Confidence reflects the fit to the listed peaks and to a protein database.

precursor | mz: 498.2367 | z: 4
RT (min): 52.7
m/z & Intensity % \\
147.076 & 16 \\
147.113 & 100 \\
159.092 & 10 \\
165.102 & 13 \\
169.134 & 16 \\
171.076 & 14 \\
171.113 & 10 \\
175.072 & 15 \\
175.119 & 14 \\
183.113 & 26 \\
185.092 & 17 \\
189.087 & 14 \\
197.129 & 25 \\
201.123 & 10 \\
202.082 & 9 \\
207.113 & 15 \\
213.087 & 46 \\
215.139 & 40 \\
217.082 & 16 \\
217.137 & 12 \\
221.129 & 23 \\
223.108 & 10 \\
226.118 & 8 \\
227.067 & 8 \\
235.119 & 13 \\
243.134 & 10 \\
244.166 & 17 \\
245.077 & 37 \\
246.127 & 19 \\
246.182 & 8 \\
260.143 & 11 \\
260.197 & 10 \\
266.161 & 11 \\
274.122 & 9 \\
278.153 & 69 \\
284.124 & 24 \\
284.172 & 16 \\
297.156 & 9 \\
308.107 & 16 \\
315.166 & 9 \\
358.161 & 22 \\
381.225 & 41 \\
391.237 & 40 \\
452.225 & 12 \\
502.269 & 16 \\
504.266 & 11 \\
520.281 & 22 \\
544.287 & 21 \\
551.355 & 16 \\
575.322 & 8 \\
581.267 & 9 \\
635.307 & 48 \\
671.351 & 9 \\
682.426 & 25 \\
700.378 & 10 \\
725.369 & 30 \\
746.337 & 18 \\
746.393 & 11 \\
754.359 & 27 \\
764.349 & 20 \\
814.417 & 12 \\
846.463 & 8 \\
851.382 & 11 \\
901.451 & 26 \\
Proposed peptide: NSLHEKFPDASEDELMK
P(correct): 99%
Alternative assignments: nothing close
Chemical formula: C85H132N22O31S
Precursor error: +1.4 ppm
Intensity explained: 36%
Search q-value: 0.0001
Precursor neutral mass: 1988.918 Da
Peak identities:
147.113 y1
202.082 b2
260.143 y2-H2O
278.153 y2
284.124 int(PDA)
297.156 b3-H2O
315.166 b3
358.161 int(DEL)
391.237 y3
452.225 b4
502.269 y4-H2O
520.281 y4
581.267 b5
635.307 y5
746.337 y6-H2O
764.349 y6
851.382 y7

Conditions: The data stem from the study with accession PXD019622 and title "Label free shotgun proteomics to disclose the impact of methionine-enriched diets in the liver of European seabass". This one is from Dicentrarchus labrax. Experimental condition: material: liver; time: 85 days of feeding. The proteins were cleaved with trypsin. Acquisition was done on Q Exactive.